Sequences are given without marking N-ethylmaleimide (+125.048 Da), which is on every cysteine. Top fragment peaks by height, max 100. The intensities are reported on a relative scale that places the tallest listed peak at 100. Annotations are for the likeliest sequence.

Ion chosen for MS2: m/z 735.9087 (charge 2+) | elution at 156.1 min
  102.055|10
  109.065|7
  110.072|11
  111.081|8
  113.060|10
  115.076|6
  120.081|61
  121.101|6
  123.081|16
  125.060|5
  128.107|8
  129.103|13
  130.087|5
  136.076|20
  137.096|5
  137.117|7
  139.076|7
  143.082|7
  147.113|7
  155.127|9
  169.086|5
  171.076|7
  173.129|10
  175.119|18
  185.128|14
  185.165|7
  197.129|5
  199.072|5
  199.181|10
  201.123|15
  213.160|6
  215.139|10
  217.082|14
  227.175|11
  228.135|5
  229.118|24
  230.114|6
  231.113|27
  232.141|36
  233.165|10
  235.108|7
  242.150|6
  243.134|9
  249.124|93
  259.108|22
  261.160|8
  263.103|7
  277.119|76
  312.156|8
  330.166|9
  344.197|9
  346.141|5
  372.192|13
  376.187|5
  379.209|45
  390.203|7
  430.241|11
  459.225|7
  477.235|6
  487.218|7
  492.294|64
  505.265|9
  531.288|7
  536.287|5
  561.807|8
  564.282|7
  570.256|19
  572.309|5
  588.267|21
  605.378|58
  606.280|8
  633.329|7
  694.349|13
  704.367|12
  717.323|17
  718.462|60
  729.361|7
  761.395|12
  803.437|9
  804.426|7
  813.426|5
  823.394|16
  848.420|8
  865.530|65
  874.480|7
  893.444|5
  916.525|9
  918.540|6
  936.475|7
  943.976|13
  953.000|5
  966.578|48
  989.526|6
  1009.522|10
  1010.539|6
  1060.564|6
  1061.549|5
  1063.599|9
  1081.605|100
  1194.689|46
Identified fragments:
175.119 y1
232.141 y2
379.209 y3
492.294 y4
605.378 y5
718.462 y6
865.530 y7
966.578 y8
1081.605 y9
1194.689 y10
277.119 b2
390.203 b3
606.280 b5
1063.599 y9-H2O
259.108 b2-H2O
372.192 b3-H2O
487.218 b4-H2O
588.267 b5-H2O
848.420 b7-H2O
102.055 a1
249.124 a2
199.072 int(DT-H2O)
199.181 int(LL-CO)
201.123 int(ID-CO)
217.082 int(DT)
227.175 int(LL)
229.118 int(ID)
233.165 int(FI-CO)
261.160 int(FI)
312.156 int(IDT-H2O)
330.166 int(IDT)
376.187 int(FID)
477.235 int(FIDT)
120.081 imm F
Proposed peptide: EFIDTFLLLFGR
Chance of being right: 99%
Calculated monoisotopic mass: 1469.7919 Da | Precursor mass error: +7.5 ppm | Cleavages seen: 10 of 11 | From protein: choline-phosphate cytidylyltransferase (Pcyt1, Q7K4C7) | Position in protein: 403-414 | Organism: Drosophila melanogaster | Order taken from the database: E1-F2

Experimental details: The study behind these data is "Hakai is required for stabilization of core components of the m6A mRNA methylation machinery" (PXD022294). This sample is of Drosophila melanogaster origin. Conditions of this sample: strain: S2R+; material: cells; silac mix: Hakai knockdown (heavy) vs lacZ control knockdown (light), forward. Protease for the digest: trypsin. Tandem mass spectra were obtained on Q Exactive Plus by means of HCD fragmentation.